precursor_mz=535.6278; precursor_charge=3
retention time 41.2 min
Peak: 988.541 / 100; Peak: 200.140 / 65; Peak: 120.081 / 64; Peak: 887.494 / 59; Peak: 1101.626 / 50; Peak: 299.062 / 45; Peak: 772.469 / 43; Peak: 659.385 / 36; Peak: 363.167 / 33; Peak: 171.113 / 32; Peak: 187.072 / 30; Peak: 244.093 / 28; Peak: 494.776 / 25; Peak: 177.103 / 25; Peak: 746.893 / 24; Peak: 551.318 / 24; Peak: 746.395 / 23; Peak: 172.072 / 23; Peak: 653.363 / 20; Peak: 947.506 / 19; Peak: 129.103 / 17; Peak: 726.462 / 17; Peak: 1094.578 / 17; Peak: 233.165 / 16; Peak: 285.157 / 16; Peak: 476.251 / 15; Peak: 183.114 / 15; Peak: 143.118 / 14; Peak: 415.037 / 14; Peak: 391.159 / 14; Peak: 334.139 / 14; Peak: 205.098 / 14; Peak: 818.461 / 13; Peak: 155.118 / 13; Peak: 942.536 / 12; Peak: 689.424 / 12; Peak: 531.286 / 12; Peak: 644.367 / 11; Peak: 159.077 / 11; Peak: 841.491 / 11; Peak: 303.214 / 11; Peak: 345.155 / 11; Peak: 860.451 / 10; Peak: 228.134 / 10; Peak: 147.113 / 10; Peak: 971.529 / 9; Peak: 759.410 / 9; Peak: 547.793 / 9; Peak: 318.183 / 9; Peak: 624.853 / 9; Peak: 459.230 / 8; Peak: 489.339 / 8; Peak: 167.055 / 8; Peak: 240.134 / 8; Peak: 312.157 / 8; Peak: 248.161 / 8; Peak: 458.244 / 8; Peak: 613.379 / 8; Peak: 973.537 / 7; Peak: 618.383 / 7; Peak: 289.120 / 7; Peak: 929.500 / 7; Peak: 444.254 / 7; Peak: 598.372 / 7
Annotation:
y1	147.113
y2	303.214
y5	659.385
y6	772.469
y7	887.494
y7 2+	444.254
y8	988.541
y8 2+	494.776
y9	1101.626
y9 2+	551.318
y10 2+	624.853
y11 2+	653.363
y13 2+	746.395
b2	171.113
y1-H2O	129.103
y3-NH3 2+	200.140
a2	143.118
internal GE-CO	159.077
internal GF-CO	177.103
internal GE	187.072
internal GF	205.098
internal S[Formyl]Q	244.093
internal GFL	318.183
internal EGF	334.139
internal GEGF	391.159
immonium F	120.081
y13 2+ 13C	746.893
Peptide: IGEGFLTDLS[Formyl]QLRK [85%]; else anything else [15%]
PTMs: formylation on S10
Chemical formula: C71H117N19O23
Intensity explained: 62%
Backbone bonds with an ion: 11 of 13
Precursor neutral mass: 1603.862 Da

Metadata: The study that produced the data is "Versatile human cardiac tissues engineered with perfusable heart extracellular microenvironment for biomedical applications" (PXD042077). The specimen is from Sus scrofa domesticus. The sample: material: decellularized heart extracellular matrix hydrogel. enzyme=trypsin. Fragmentation: HCD; instrument: Q Exactive HF.